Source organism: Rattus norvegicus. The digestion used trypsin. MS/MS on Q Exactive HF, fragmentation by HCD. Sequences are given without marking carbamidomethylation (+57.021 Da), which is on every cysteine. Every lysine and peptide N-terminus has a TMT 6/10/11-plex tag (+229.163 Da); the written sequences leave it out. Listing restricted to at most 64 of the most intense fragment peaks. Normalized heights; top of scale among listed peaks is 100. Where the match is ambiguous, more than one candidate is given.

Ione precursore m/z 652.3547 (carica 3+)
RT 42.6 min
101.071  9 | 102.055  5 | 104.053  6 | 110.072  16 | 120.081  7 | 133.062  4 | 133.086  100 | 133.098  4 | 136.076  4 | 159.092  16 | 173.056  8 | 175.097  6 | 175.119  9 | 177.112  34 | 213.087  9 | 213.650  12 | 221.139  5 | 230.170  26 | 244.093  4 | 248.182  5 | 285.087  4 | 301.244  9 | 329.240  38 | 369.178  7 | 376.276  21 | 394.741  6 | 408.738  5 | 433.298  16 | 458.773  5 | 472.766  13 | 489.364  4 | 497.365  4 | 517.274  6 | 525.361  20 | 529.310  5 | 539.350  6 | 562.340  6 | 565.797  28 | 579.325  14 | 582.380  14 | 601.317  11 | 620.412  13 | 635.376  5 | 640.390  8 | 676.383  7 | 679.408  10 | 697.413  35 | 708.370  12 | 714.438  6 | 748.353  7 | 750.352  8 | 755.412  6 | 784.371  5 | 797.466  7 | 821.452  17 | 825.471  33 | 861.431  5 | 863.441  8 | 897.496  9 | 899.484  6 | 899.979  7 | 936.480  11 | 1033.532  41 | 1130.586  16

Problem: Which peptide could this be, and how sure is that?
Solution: VPVGDQPPDIEYQIR
How sure: very strong, 99%

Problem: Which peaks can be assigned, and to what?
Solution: 101.071 -> Q immonium; 102.055 -> E immonium; 136.076 -> Y immonium; 175.119 -> y1; 230.170 -> tag ion; 301.244 -> a1; 329.240 -> b1; 369.178 -> int(PVGD); 497.365 -> a3; 517.274 -> y8++; 525.361 -> b3; 565.797 -> y9++; 579.325 -> y4; 582.380 -> b4; 697.413 -> b5; 708.370 -> y5; 821.452 -> y6; 825.471 -> b6; 936.480 -> y7; 1033.532 -> y8; 1130.586 -> y9
Probably mixed in: DGQAM(+15.99)LWDLNEGK [z=3] - 376.276 -> y1; 433.298 -> y2; 562.340 -> y3; 601.317 -> b4; 676.383 -> y4; 748.353 -> b5; 861.431 -> b6